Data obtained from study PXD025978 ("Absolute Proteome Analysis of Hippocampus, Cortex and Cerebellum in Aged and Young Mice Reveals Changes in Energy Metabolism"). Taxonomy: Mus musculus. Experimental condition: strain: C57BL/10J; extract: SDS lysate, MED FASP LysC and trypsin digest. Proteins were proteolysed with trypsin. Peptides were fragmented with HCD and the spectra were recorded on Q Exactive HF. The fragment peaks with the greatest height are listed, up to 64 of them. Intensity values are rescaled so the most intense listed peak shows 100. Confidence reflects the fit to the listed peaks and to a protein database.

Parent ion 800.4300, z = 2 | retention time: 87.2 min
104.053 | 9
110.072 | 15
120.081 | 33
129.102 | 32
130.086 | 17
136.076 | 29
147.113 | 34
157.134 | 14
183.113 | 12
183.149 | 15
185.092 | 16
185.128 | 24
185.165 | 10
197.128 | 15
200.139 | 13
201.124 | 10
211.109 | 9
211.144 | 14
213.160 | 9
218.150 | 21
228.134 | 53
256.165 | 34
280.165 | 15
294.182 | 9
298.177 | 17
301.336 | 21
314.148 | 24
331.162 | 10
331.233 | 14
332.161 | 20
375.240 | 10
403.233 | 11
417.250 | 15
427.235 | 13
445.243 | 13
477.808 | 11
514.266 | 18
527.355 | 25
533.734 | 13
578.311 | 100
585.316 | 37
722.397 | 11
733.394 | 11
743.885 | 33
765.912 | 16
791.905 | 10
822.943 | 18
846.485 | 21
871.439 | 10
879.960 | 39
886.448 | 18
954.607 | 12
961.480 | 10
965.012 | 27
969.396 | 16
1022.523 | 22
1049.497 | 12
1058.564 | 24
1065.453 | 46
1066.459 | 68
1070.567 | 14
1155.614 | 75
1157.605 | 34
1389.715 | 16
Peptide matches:
  IPSFPPDLGFPERK	firm, 99%
Chemical formula: C76H114N18O20
Monoisotopic mass: 1598.8457 Da
Intensity explained: 39%
Bond coverage: 8 of 13
Protein match: NADH dehydrogenase [ubiquinone] 1 beta subcomplex subunit 7 (Ndufb7, Q9CR61)
Location: 22-35
Organism: Mus musculus
Observed mass: 1598.845 Da
Order not fixed by the main ion series: P6-D7, G9-R13
Fragment ions: {"imm(F)": 120.081, "y1-H2O": 129.102, "y1-NH3": 130.086, "y1": 147.113, "a2": 183.149, "b2": 211.144, "b3-H2O": 280.165, "b3": 298.177, "int PSF-H2O": 314.148, "int PSF": 332.161, "a4": 417.250, "b4-H2O": 427.235, "b4": 445.243, "y10^2": 578.311, "y6": 733.394, "y13^2": 743.885, "y7": 846.485, "y9": 1058.564, "y10": 1155.614, "y12": 1389.715}